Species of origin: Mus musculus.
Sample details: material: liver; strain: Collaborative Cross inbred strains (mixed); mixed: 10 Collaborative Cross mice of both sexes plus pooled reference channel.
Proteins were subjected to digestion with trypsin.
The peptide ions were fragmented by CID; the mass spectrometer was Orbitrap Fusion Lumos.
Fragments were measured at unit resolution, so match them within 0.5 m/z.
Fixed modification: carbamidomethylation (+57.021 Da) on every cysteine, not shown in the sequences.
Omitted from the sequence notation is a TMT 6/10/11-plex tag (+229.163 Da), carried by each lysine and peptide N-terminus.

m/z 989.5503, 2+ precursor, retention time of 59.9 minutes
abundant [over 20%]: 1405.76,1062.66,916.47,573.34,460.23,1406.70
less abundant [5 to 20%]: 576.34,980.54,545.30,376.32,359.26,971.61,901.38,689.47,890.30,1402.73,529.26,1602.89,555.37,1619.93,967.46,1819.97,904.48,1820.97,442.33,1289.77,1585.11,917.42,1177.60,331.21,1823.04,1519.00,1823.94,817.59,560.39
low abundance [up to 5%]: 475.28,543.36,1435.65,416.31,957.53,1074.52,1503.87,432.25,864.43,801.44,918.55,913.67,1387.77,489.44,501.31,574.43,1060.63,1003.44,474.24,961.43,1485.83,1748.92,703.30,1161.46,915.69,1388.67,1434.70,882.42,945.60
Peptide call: ETIPMDSASQITVK - 0.99
Error: +0.1 ppm
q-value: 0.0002
Stretches of unproven order: P4-M5
Ions assigned:
1405.76,y11
1062.66,y8
916.47,b6
573.34,b3
460.23,b2
1406.70,y11 M+1
576.34,y3
980.54,p-H2O++
545.30,a3
376.32,y1
359.26,b1
689.47,y4
1402.73,b11
1602.89,b13 or y13-NH3
555.37,b3-H2O
1619.93,y13
904.48,y6
442.33,b2-H2O
1289.77,b10
917.42,b6 M+1
1177.60,y9
331.21,a1
817.59,y5
475.28,y2
957.53,y7-H2O
1074.52,b8
1503.87,b12
432.25,a2
801.44,b5
1387.77,y11-H2O
574.43,b3 M+1
1003.44,b7
1485.83,b12-H2O
703.30,y11++
1161.46,b9